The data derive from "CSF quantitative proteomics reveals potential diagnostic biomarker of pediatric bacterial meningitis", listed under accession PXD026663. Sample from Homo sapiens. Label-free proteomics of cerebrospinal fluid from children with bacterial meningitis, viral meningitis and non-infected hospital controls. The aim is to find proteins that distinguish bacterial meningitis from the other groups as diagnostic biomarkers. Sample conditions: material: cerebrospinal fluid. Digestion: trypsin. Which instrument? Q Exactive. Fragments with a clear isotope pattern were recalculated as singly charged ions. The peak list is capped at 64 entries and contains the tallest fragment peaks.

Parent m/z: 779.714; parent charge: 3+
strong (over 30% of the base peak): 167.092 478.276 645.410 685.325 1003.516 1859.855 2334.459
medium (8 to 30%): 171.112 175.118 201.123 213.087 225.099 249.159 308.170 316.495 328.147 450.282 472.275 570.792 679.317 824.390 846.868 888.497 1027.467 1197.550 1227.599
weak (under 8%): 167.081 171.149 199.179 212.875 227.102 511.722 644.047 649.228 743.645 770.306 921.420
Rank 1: AVIH[Carbamidomethyl]PDYDAASHDQDIMLLR, highly likely
Share of listed intensity explained: 56% | Bonds covered: 10 of 19 | Organism: Homo sapiens
Ions assigned: 171.112 (b2) | 175.118 (y1) | 213.087 (int. PD) | 225.099 (int. SH) | 308.170 (int. IH[Carbamidomethyl]) | 450.282 (a4) | 478.276 (b4) | 570.792 (y9++) | 645.410 (y5) | 824.390 (y14++) | 846.868 (b15++) | 888.497 (y7) | 921.420 (y16-H2O++) | 1003.516 (y8) | 1027.467 (y17++) | 1197.550 (b11) | 1227.599 (y10) | 1859.855 (y16)